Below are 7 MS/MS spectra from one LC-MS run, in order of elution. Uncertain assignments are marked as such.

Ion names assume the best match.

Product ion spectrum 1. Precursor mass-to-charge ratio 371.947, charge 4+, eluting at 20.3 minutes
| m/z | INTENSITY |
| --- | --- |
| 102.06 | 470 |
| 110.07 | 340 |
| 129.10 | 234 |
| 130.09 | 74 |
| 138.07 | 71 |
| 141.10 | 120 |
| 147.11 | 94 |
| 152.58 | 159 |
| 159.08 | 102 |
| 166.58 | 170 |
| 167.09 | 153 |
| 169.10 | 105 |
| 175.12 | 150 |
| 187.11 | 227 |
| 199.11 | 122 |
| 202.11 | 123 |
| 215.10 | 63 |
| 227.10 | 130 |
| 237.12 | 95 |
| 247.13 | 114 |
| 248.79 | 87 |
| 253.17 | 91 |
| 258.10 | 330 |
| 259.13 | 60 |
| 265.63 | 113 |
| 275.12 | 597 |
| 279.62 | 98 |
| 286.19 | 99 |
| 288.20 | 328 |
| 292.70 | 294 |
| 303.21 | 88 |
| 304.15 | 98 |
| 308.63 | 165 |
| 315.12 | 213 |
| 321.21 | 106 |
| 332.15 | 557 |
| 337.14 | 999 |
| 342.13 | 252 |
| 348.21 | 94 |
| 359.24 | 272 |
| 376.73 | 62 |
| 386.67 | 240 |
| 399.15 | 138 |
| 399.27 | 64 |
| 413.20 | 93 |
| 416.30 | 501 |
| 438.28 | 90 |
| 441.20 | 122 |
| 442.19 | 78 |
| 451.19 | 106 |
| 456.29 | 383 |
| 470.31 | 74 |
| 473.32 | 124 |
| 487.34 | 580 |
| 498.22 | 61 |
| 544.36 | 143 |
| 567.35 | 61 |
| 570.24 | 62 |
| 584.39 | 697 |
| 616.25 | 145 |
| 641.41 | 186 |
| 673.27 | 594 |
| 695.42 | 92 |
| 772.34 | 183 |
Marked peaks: immonium E = 102.06 | immonium H = 110.07 | y1-H2O = 129.10 | y1-NH3 = 130.09 | PA-CO internal = 141.10 | y1 = 147.11 | b2²⁺ = 166.58 | PA internal = 169.10 | PE-CO internal = 199.11 | b3²⁺ = 215.10 | PE internal = 227.10 | b4²⁺ = 279.62 | y2-NH3 = 286.19 | y5²⁺ = 292.70 | y2 = 303.21 | a2 = 304.15 | b2 = 332.15 | b5²⁺ = 337.14 | PED internal = 342.13 | y6-H2O²⁺ = 348.21 | b6²⁺ = 386.67 | y3-NH3 = 399.27 | y3 = 416.30 | PALR internal = 438.28 | PEDV internal = 441.20 | b7-H2O²⁺ = 442.19 | b7²⁺ = 451.19 | y4-NH3 = 470.31 | y4 = 487.34 | PEDVE internal = 570.24 | y5 = 584.39 | b5 = 673.27 | y6-H2O = 695.42 | b6 = 772.34
Ranking:
  HH(cam)PEDVEPALRK [speculative, 25%]
  (cam)-HHPEDVEPALRK [speculative, 25%]
  H(cam)HPEDVEPALRK [speculative, 20%]
Positional isomers that this scan does not fully resolve.

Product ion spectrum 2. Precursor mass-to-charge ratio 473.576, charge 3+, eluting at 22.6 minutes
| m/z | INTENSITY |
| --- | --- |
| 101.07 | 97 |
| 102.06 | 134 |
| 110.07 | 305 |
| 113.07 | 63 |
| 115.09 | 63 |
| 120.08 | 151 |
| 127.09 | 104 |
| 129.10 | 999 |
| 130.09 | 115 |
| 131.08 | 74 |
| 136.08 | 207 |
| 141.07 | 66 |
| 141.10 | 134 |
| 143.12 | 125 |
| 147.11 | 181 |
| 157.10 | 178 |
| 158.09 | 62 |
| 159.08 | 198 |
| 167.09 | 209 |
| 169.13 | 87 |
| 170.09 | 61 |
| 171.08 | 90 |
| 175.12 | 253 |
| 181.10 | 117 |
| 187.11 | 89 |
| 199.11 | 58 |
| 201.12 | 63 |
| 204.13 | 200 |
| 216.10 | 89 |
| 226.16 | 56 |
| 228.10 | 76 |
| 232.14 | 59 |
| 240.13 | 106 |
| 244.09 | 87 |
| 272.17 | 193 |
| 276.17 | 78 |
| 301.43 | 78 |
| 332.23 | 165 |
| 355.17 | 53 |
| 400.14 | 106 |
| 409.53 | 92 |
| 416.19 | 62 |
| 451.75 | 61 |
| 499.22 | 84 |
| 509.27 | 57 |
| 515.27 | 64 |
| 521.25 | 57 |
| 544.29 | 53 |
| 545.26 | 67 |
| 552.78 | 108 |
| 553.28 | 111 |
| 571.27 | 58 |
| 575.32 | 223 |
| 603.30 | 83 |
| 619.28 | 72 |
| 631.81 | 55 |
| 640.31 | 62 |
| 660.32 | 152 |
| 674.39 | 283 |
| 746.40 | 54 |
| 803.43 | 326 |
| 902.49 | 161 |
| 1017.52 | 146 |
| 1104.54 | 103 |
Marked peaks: immonium E = 102.06 | a2 = 129.10 | y1-NH3 = 130.09 | GT-CO internal = 131.08 | GT-H2O internal = 141.07 | y1 = 147.11 | b2 = 157.10 | GT internal = 159.08 | GGT internal = 216.10 | NE internal = 244.09 | y2 = 332.23 | y7²⁺ = 451.75 | b6-H2O = 499.22 | y8²⁺ = 509.27 | y9²⁺ = 552.78 | y9²⁺ M+1 = 553.28 | y4 = 575.32 | y10²⁺ = 603.30 | y11²⁺ = 631.81 | y12²⁺ = 660.32 | y5 = 674.39 | y6 = 803.43 | y7 = 902.49 | y8 = 1017.52 | y9 = 1104.54
Ranking:
  VGGTSDVEVNEK(cam)K [fair, 70%]
  VGGTSDVEVNE(cam)KK [speculative, 5%]
Positional isomers that this scan does not fully resolve.

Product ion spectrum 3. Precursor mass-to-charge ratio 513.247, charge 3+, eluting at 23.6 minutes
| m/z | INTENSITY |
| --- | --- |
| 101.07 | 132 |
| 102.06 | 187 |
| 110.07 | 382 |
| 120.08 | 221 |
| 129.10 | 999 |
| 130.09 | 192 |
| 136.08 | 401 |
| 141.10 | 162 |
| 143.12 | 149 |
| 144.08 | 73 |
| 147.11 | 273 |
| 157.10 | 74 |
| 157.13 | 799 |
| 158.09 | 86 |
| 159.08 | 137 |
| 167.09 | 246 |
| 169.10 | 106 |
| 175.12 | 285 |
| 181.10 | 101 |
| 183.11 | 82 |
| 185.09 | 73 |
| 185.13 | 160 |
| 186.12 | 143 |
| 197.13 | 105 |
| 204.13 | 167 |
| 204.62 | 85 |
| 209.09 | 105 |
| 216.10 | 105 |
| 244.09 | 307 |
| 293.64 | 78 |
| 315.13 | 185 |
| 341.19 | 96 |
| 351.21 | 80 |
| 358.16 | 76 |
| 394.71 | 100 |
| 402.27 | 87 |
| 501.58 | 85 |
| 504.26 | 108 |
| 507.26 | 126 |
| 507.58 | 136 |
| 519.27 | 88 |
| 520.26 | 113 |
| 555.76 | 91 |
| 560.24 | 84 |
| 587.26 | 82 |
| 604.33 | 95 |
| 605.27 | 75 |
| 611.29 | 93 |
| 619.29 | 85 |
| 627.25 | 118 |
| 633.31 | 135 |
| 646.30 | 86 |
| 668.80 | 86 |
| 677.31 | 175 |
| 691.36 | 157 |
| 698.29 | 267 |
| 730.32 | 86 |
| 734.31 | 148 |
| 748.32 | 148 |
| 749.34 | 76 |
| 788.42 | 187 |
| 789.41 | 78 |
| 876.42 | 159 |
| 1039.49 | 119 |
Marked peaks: immonium E = 102.06 | immonium H = 110.07 | y1-H2O = 129.10 | y1-NH3 = 130.09 | immonium Y = 136.08 | y1 = 147.11 | a2 = 157.13 | b2 = 185.13 | NEA internal = 315.13 | y2 = 341.19 | y3 = 504.26 | y7²⁺ = 520.26 | y8²⁺ = 555.76 | y9-H2O²⁺ = 611.29 | y4 = 619.29 | y10-NH3²⁺ = 668.80 | y10²⁺ = 677.31 | y5-H2O = 730.32 | y5 = 748.32 | y6 = 876.42 | y7 = 1039.49
Ranking:
  AINEAYKEDYH(cam)K [fair, 75%]

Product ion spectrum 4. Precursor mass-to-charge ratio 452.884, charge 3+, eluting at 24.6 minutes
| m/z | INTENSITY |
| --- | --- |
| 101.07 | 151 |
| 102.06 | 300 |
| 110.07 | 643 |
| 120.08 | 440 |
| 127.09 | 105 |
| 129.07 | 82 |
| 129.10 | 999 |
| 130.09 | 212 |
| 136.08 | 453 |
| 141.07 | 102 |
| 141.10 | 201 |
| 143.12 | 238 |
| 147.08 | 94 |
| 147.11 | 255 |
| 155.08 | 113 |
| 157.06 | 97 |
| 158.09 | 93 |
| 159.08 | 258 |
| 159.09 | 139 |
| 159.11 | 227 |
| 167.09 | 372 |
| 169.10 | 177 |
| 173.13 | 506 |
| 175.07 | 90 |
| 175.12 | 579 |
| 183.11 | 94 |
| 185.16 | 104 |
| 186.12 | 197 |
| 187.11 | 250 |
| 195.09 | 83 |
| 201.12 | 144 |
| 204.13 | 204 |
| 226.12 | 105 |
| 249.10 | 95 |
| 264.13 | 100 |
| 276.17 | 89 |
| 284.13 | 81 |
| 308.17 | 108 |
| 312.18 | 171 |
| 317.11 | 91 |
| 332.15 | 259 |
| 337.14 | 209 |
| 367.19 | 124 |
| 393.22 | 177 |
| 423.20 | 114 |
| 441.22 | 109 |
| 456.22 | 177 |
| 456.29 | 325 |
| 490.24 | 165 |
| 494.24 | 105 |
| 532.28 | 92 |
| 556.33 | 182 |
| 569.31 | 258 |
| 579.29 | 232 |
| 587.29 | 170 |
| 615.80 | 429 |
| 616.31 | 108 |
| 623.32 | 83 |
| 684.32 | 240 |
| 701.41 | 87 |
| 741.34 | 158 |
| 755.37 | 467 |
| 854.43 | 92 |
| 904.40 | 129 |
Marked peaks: immonium H = 110.07 | y1-H2O = 129.10 | y1-NH3 = 130.09 | y1 = 147.11 | a2 = 159.11 | b2-H2O = 169.10 | b2 = 187.11 | SDN internal = 317.11 | y3 = 456.22 | ADLH(cam) internal = 494.24 | y4 = 569.31 | y5 = 684.32 | y6 = 755.37 | y7 = 854.43
Ranking:
  VSSDNVADLH(cam)DK [tentative, 45%]
  VSSDNVADLHD(cam)K [speculative, 25%]
Positional isomers that this scan does not fully resolve.

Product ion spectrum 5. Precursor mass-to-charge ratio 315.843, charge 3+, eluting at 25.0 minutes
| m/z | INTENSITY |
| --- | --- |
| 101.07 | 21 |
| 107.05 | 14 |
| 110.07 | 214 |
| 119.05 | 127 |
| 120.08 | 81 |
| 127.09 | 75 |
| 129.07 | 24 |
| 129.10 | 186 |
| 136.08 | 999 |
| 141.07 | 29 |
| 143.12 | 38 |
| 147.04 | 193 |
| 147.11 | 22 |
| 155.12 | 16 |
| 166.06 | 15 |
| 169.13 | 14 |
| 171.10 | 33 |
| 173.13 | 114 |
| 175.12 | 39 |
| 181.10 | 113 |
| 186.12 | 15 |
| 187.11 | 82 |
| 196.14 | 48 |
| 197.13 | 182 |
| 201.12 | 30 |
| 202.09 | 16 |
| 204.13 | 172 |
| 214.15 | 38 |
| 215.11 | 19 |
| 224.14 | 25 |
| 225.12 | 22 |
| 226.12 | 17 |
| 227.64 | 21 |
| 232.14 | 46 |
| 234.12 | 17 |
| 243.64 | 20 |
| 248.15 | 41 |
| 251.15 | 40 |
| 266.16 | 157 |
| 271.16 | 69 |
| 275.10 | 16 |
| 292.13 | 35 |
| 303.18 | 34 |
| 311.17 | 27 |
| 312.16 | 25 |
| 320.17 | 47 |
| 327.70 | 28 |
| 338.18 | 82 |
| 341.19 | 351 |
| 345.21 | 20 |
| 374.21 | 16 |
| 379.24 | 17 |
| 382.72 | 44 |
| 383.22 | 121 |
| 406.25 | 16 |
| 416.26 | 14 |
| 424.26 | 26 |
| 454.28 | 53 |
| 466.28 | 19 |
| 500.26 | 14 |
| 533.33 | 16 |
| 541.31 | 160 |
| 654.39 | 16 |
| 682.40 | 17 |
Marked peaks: immonium Q = 101.07 | immonium H = 110.07 | immonium Y = 136.08 | y2²⁺ = 171.10 | LS-CO internal = 173.13 | y1-H2O = 186.12 | y1-NH3 = 187.11 | LS internal = 201.12 | y1 = 204.13 | y3²⁺ = 227.64 | IH internal = 251.15 | y4²⁺ = 271.16 | b2-NH3 = 275.10 | b2 = 292.13 | SIH-H2O internal = 320.17 | y5²⁺ = 327.70 | SIH internal = 338.18 | y2 = 341.19 | y6-H2O²⁺ = 382.72 | y6-NH3²⁺ = 383.22 | y3 = 454.28 | y4 = 541.31 | y5 = 654.39
Ranking:
  YQLSIHK(cam) [tentative, 40%]
  YQLSIH(cam)K [speculative, 30%]
Positional isomers that this scan does not fully resolve.

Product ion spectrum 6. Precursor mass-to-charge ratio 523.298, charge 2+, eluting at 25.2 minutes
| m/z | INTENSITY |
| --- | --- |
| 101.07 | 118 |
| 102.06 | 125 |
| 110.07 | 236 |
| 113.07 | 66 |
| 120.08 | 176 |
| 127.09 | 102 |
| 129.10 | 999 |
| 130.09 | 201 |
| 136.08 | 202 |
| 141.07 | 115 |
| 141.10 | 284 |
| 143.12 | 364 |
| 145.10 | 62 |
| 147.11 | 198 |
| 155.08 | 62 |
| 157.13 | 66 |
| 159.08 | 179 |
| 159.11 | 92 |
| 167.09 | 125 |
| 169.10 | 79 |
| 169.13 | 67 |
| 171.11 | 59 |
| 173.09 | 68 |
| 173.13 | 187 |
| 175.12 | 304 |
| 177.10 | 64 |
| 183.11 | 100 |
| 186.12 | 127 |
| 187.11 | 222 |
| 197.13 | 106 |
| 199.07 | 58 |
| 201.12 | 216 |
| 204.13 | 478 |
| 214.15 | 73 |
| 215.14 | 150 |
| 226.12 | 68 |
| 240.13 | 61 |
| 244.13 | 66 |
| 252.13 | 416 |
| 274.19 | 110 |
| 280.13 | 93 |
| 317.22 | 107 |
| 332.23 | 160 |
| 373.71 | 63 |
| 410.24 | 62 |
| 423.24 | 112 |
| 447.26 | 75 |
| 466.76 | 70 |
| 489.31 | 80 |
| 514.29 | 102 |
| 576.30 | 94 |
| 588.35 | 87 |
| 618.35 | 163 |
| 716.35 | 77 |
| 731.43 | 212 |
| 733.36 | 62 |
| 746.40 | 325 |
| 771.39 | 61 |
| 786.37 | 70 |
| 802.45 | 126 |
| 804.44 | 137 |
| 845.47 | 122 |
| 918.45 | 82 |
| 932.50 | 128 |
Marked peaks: immonium E = 102.06 | y1-H2O = 129.10 | y1-NH3 = 130.09 | y1 = 147.11 | a2 = 173.13 | b2-H2O = 183.11 | b2 = 201.12 | SVG-H2O internal = 226.12 | SVG internal = 244.13 | y2 = 332.23 | y6²⁺ = 373.71 | y7²⁺ = 423.24 | y3 = 447.26 | y8²⁺ = 466.76 | y4 = 576.30 | y6 = 746.40 | y7 = 845.47 | y8 = 932.50
Ranking:
  LSVGLEDK(cam)K [tentative, 60%]
  LSVGLEDKK(cam) [speculative, 10%]
Positional isomers that this scan does not fully resolve.

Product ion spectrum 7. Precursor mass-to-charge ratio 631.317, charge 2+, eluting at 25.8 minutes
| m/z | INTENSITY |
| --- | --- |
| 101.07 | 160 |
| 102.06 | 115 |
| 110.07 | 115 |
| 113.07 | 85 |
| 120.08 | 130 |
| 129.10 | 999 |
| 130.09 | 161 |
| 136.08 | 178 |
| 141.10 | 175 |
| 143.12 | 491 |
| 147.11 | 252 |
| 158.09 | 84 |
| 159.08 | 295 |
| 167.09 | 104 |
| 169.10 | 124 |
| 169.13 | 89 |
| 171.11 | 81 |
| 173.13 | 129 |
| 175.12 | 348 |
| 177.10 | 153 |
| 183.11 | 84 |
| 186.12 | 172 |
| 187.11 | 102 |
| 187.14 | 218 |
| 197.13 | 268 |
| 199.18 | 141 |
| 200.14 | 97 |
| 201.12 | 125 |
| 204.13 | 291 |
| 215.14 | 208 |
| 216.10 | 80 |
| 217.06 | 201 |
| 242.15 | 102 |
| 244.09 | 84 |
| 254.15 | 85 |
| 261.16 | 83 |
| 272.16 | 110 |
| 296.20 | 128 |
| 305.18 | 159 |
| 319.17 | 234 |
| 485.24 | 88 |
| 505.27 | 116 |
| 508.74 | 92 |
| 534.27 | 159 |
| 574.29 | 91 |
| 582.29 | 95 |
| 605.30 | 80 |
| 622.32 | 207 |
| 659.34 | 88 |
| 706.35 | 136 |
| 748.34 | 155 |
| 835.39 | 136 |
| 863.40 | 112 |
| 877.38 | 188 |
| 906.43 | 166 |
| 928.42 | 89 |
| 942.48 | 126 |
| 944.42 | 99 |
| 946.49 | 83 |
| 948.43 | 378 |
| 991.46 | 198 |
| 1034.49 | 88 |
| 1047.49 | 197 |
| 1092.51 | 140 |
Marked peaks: immonium E = 102.06 | y1-H2O = 186.12 | y1-NH3 = 187.11 | a2 = 187.14 | b2-H2O = 197.13 | y1 = 204.13 | b2 = 215.14 | TVA-H2O internal = 254.15 | TVA internal = 272.16 | b3-H2O = 296.20 | y2 = 305.18 | y4 = 505.27 | y6 = 748.34 | y7 = 877.38 | y8 = 948.43 | y9 = 1047.49
Ranking:
  LTVAENEAETK(cam) [speculative, 35%]
  LTVAENEAE(cam)TK [speculative, 20%]
Positional isomers that this scan does not fully resolve.

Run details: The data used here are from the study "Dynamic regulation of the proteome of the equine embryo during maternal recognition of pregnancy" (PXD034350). Material from Equus caballus was analysed. The study examines how the proteome and transcriptome of the equine embryo change during maternal recognition of pregnancy. Embryos were collected by uterine flushing from mares on days 10 to 13 after ovulation, and proteins were compared mainly between small (≤5 mm) and large (≥7 mm) embryos. Sample conditions: material: embryo (conceptus). Digest: trypsin. Mass spectrometer: Q Exactive HF. Fragmentation method: HCD.